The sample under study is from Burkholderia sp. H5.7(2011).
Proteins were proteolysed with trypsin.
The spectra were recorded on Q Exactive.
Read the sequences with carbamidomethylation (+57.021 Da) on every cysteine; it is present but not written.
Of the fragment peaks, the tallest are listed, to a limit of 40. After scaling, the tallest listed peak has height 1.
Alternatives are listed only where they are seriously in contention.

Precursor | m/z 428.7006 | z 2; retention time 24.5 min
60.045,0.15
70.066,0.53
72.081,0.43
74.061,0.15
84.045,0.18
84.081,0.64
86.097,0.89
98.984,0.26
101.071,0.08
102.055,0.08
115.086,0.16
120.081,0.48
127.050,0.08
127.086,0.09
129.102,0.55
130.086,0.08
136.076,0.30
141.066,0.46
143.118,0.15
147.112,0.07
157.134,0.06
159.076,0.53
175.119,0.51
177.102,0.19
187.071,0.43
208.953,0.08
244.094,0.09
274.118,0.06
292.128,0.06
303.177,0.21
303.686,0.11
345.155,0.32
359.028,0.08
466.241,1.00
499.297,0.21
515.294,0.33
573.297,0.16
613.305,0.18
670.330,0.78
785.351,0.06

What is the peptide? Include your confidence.
ADGFYQR (0.99)

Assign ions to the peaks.
Imm-Q-NH3 84.045; Imm-Q 101.071; Imm-F 120.081; Imm-Y 136.076; a2 159.076; y1 175.119; b2 187.071; b3 244.094; int YQ 292.128; y2 303.177; y3 466.241; y4 613.305; y5 670.330; y6 785.351